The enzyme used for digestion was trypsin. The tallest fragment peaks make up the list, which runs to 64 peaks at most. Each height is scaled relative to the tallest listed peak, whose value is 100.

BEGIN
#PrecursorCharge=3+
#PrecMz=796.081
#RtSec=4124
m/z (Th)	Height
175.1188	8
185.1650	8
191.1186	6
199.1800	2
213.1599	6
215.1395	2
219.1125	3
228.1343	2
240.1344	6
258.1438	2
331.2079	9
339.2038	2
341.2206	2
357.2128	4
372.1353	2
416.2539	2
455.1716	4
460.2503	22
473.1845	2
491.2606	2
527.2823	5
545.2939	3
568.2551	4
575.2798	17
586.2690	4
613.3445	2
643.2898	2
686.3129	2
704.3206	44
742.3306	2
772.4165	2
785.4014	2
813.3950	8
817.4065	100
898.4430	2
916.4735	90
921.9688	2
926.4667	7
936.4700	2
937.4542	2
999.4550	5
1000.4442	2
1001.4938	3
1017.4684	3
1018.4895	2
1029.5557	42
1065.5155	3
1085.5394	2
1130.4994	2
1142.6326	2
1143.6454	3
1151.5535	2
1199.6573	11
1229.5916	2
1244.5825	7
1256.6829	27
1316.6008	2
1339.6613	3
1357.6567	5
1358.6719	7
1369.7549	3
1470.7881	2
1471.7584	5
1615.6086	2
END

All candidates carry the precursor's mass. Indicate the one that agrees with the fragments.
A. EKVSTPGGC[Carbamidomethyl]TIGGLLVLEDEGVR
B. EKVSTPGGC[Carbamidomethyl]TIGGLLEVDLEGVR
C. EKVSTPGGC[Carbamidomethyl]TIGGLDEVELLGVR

A, namely EKVSTPGGC[Carbamidomethyl]TIGGLLVLEDEGVR. Matched b and y ions per candidate: 18 for A, 16 for B and 14 for C.

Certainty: very high
Ions assigned:
175.1188	y1
185.1650	int LV-CO
213.1599	int LV
215.1395	int TI
228.1343	int IGG
240.1344	b2-H2O
258.1438	b2
331.2079	y3
339.2038	b3-H2O
341.2206	int IGGL
357.2128	b3
372.1353	int PGGC[Carbamidomethyl]
460.2503	y4
527.2823	b5-H2O
545.2939	b5
575.2798	y5
586.2690	int PGGC[Carbamidomethyl]TI
686.3129	y6-H2O
704.3206	y6
817.4065	y7
916.4735	y8
999.4550	b10-H2O
1000.4442	b10-NH3
1017.4684	b10
1029.5557	y9
1142.6326	y10
1143.6454	y10 13C
1199.6573	y11
1244.5825	b13
1256.6829	y12
1339.6613	b14-H2O
1357.6567	b14
1358.6719	b14 13C
1369.7549	y13